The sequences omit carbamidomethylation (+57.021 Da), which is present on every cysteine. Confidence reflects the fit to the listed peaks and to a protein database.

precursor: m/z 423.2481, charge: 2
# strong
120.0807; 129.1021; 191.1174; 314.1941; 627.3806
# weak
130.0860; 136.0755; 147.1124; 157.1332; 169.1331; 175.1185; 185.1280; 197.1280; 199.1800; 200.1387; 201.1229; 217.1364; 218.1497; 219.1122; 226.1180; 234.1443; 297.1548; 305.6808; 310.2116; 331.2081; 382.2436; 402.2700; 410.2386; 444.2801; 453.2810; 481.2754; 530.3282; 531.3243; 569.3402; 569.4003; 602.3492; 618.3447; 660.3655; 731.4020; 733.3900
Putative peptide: FAPQALAK (confident, 99%)
Molecular formula: C40H64N10O10
Mass error: +1.1 ppm
Bonds covered: 5 of 7
Protein match: RING-type E3 ubiquitin transferase (LOC116300724, A0A6P8IFH1)
Neutral mass: 844.482 Da
Residues the ladder does not order: F1-A2, A5-L6
What each peak is: 147.1124 [y1 +K]; 218.1497 [y2 +A]; 402.2700 [y4 +AL]; 530.3282 [y5 +Q]; 627.3806 [y6 +P]; 314.1941 [y6^2]; 219.1122 [b2 +FA]; 129.1021 [y1-H2O]; 130.0860 [y1-NH3]; 200.1387 [y2-H2O]; 201.1229 [y2-NH3]; 305.6808 [y6-NH3^2]; 191.1174 [a2]; 157.1332 [int. AL-CO]; 185.1280 [int. AL]; 226.1180 [int. PQ]; 297.1548 [int. APQ]; 410.2386 [int. PQAL]; 481.2754 [int. PQALA]; 120.0807 [Imm-F]

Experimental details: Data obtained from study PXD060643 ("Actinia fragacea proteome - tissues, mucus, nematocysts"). This one is from Actinia fragacea. Recorded for this sample: material: nematocysts; extract: SDT buffer protein extract, trypsin digest. The proteins underwent trypsin digestion. Spectra from Q Exactive HF.